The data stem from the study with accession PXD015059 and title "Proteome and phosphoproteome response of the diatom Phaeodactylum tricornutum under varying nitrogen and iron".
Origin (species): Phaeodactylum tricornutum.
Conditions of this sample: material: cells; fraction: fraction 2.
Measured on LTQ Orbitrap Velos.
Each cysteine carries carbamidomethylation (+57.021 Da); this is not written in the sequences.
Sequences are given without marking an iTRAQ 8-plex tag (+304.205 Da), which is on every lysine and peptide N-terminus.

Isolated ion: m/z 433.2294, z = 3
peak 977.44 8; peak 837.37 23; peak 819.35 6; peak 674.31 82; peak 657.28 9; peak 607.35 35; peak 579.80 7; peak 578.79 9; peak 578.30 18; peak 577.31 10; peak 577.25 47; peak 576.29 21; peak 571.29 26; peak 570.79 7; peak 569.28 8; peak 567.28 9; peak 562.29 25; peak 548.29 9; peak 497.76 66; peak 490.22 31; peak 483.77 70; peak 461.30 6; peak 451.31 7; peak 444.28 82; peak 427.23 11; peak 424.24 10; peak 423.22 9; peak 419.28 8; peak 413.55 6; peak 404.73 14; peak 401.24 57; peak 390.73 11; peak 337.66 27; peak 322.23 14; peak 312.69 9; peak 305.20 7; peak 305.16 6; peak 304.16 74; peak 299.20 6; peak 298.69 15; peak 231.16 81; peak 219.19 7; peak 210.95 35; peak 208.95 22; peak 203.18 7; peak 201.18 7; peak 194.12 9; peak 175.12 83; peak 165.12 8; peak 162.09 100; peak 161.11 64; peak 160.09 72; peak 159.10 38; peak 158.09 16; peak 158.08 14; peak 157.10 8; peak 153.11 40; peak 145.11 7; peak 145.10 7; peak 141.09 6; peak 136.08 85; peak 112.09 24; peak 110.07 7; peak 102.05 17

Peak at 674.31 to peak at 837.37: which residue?
The residue matching the gap of 163.06 is tyrosine (Y), residue mass 163.06.

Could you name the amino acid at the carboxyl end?
R, arginine.

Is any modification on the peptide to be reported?
None.

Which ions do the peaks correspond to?
mz,ion
175.12,y1+
304.16,y2+
490.22,y4+
577.25,y5+
674.31,y6+
337.66,y6++
837.37,y7+
231.16,b1++
312.69,b2++
404.73,b4++
497.76,b6++
562.29,b7++
158.09,y1-NH3+
657.28,y6-NH3+
819.35,y7-H2O+
607.35,b2-NH3+
424.24,b5-H2O++
427.23,precursor-H2O+++
102.05,immonium E
112.09,immonium R-NH3
136.08,immonium Y
305.16,y2+ isotope

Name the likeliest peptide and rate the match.
RYPSGEER
Confidence: 0.99